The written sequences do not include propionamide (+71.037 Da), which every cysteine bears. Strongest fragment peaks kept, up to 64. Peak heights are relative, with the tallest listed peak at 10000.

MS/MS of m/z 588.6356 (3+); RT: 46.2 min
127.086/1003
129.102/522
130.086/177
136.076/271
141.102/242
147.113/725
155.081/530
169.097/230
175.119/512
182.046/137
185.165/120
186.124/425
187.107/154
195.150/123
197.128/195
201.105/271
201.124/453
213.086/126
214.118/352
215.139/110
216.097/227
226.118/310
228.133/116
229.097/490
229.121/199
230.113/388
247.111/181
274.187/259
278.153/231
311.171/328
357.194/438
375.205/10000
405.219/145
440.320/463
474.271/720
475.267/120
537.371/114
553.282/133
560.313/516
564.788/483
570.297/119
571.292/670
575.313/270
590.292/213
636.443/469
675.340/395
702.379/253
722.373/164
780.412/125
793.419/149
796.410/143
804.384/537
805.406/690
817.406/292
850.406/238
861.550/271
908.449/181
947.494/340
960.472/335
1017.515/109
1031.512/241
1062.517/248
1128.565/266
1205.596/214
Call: GPPGLHSTSLDLDAEVR 99%
Monoisotopic mass: 1762.8850 Da; Explained intensity: 19%; Backbone bonds with an ion: 8 of 16; Organism: Bos taurus; Measured neutral mass: 1762.885 Da; Order taken from the database: G1-P2, P3-H6, S7-T8, S9-L10, L12-D13, A14-E15
Explained peaks:
175.119: y1+ +R
274.187: y2+ +V
474.271: y4+ +AE
702.379: y6+ +LD
817.406: y7+ +D
1017.515: y9+ +SL
1205.596: y11+ +ST
805.406: y15++
155.081: b2+ +GP
947.494: b10+
1062.517: b11+ +D
229.121: y4-NH3++
796.410: y15-H2O++
127.086: a2+
Further peaks fit a co-eluting peptide: KVVIPVPAGVEDGQTVR/3 at m/z 588.67, with b4+ 440.320, b5+ 537.371, y5+ 560.313, b6+ 636.443, y6+ 675.340, y7+ 804.384, b9+ 861.550, y9+ 960.472, y10+ 1031.512, y11+ 1128.565

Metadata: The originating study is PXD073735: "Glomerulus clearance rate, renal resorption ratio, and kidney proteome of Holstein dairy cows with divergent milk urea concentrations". Organism: Bos taurus. The sample: strain: German Holstein; material: kidney cortex and medulla; medium: total mixed ration, 15% crude protein. Protease used: trypsin. The instrument used was Q Exactive HF.